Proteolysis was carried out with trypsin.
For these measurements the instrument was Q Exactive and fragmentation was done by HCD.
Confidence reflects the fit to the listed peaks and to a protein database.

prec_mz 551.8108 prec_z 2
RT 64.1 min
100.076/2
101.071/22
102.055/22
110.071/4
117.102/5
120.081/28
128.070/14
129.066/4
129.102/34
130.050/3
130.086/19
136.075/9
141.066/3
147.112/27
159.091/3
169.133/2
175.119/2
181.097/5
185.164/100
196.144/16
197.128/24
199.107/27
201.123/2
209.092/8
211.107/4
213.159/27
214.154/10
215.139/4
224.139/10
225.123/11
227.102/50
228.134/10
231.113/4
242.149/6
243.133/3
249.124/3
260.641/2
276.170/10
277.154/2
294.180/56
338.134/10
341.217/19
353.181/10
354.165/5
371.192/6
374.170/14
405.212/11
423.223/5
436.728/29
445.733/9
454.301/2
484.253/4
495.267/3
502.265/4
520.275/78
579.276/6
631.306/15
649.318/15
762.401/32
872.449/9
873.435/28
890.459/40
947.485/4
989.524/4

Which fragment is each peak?
147.11 y1 +K; 294.18 y2 +F; 423.22 y3 +E; 520.28 y4 +P; 260.64 y4(2+); 649.32 y5 +E; 762.40 y6 +L; 890.46 y7 +Q; 445.73 y7(2+); 989.52 y8 +V; 495.27 y8(2+); 213.16 b2 +LV; 341.22 b3 +Q; 454.30 b4 +L; 129.10 y1-H2O; 130.09 y1-NH3; 276.17 y2-H2O; 277.15 y2-NH3; 405.21 y3-H2O; 502.27 y4-H2O; 631.31 y5-H2O; 872.45 y7-H2O; 873.44 y7-NH3; 436.73 y7-H2O(2+); 185.16 a2; 199.11 int. EP-CO; 209.09 int. EP-H2O; 214.15 int. QL-CO; 215.14 int. LE-CO; 225.12 int. LE-H2O; 227.10 int. EP; 228.13 int. VQ; 242.15 int. QL; 243.13 int. LE; 353.18 int. QLE-H2O; 371.19 int. QLE; 374.17 int. PEF; 101.07 Q immonium; 102.06 E immonium; 120.08 F immonium

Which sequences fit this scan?
1. LVQLEPEFK - 0.99

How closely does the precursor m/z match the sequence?
The m/z should be 551.8108 in theory, so the error is 0.0 ppm.

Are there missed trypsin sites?
Zero.

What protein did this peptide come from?
1-Cys peroxiredoxin (Q9U5A0), residues 56 to 64; number of other genes with the same peptide: 1.